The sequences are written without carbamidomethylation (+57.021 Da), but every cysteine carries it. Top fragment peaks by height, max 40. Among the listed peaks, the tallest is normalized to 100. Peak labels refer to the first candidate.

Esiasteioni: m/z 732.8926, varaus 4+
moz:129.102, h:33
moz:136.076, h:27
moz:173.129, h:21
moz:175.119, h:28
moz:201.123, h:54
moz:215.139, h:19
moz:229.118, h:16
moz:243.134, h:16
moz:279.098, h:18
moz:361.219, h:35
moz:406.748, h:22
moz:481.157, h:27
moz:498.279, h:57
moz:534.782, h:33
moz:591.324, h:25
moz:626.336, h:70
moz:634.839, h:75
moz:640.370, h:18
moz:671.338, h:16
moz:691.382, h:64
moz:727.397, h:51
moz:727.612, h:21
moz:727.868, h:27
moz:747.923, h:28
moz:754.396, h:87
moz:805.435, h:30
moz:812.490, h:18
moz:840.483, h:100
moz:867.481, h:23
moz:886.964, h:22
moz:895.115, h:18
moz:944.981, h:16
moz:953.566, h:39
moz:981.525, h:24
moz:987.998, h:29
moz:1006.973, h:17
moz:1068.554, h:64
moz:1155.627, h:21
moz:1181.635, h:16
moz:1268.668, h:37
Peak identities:
mz,ion
175.119,y1
361.219,y3
498.279,y4
626.336,y5
754.396,y6
867.481,y7
981.525,y8
1068.554,y9
534.782,y9^2
1181.635,y10
591.324,y10^2
1268.668,y11
634.839,y11^2
691.382,y12^2
747.923,y13^2
805.435,y14^2
886.964,y15^2
987.998,y17^2
173.129,internal SL-CO
201.123,internal SL
229.118,internal LD
279.098,internal DY
481.157,internal SDYD
136.076,Y immonium
Best match: (+42.01)-LEKLDSLLSDYDILSLSNIQQHSVR (prob. 90%); alternatively LEK(+42.01)LDSLLSDYDILSLSNIQQHSVR (prob. 5%)
These differ only in where the modification sits.
Calculated monoisotopic mass: 2927.5240 Da
Share of listed intensity explained: 67%
Protein: Disintegrin and metalloproteinase domain-containing protein 17 (ADAM17, P78536)
Protein positions: 32-56
Neutral mass: 2927.541 Da

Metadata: Source organism: Homo sapiens. Proteolysis was carried out with trypsin. The spectra were recorded with HCD fragmentation.